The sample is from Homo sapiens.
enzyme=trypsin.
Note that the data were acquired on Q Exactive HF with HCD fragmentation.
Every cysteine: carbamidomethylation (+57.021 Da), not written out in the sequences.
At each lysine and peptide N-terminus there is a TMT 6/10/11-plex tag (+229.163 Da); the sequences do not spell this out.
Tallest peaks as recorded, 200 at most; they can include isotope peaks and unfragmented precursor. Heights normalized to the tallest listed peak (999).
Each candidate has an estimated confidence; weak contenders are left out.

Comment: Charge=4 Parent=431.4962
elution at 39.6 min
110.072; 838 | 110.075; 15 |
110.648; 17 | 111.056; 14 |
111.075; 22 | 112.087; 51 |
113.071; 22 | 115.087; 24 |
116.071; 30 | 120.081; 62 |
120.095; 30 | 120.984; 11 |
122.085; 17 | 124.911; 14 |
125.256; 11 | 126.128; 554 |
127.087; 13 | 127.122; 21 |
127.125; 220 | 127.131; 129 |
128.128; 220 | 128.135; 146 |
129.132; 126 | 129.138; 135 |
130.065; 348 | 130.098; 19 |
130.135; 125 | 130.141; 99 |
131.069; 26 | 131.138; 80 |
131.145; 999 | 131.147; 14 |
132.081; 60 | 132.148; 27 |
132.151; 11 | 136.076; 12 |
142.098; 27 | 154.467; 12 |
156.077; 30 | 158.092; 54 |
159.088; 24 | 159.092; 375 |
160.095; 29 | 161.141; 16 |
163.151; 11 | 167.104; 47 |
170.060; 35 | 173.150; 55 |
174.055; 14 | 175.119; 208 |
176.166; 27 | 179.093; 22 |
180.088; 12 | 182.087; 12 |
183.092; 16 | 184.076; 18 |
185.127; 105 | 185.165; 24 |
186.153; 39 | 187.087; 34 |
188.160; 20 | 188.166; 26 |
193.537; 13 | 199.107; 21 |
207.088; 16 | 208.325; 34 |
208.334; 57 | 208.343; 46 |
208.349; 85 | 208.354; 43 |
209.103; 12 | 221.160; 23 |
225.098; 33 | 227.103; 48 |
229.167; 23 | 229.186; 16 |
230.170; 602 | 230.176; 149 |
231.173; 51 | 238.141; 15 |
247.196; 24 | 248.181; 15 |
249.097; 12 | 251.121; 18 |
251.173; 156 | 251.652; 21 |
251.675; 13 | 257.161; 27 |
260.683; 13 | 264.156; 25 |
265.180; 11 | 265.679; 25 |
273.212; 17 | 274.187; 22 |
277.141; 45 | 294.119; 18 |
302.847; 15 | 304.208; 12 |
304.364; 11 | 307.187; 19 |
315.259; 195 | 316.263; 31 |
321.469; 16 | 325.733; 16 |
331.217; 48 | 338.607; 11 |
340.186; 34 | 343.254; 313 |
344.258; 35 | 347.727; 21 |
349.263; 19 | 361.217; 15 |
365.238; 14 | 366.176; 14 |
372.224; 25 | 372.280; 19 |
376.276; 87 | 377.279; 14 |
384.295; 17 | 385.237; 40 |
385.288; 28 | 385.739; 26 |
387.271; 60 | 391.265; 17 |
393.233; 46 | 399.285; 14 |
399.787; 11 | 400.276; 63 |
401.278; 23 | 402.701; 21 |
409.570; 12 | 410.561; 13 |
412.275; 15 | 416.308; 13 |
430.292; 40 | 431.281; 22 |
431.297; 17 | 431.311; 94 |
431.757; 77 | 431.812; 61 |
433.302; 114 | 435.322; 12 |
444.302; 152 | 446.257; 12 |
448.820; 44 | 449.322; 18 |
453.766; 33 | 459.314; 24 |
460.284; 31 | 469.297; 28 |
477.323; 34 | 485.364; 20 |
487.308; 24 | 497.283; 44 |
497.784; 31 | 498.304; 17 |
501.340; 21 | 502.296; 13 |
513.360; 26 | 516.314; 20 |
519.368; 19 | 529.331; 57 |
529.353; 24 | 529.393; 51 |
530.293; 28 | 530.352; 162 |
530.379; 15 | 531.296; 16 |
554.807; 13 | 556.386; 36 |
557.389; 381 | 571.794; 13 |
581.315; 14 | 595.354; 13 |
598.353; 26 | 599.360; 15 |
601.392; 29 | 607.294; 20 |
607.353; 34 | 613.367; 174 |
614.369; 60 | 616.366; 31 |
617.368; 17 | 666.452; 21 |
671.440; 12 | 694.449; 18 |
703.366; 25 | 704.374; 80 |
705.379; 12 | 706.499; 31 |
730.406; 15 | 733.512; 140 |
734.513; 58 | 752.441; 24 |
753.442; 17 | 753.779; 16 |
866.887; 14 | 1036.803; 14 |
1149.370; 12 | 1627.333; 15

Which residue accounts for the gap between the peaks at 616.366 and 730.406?
The match is asparagine (N): gap 114.040, residue mass 114.043.

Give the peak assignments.
175.119: y(1) +R; 274.187: y(2) +V; 387.271: y(3) +L; 516.314: y(4) +E; 613.367: y(5) +P; 307.187: y(5)++; 385.237: y(6)++ +R; 257.161: y(6)+++; 453.766: y(7)++ +H; 302.847: y(7)+++; 497.283: y(8)++ +S; 343.254: b(1) +L; 529.331: b(2) +W; 616.366: b(3) +S; 730.406: b(4) +N; 158.092: y(1)-NH3; 498.304: y(4)-H2O; 595.354: y(5)-H2O; 752.441: y(6)-NH3; 598.353: b(3)-H2O; 315.259: a(1); 501.340: a(2); 340.186: int PEL; 110.072: immonium H; 112.087: immonium R-NH3; 159.092: immonium W; 230.170: whole tag; 126.128: tag reporter; 127.122: tag reporter; 127.125: tag reporter; 127.131: tag reporter; 128.128: tag reporter; 128.135: tag reporter; 129.132: tag reporter; 129.138: tag reporter; 130.135: tag reporter; 130.141: tag reporter; 131.138: tag reporter; 131.145: tag reporter; 131.147: tag reporter; 132.148: tag reporter iso1; 160.095: immonium W iso1; 231.173: whole tag iso1; 316.263: a(1) iso1; 344.258: b(1) iso1; 385.739: y(6)++ iso1; 497.784: y(8)++ iso1; 599.360: b(3)-H2O iso1; 614.369: y(5) iso1; 617.368: b(3) iso1; 753.442: y(6)-NH3 iso1

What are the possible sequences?
LWSNSHRPELVR
Certainty: 0.99

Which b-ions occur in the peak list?
b1, b2, b3 and b4.

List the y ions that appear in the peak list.
y1, y2, y3, y4, y5, y6, y7 and y8.

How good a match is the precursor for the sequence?
+1.7 ppm, based on a calculated m/z of 431.4955.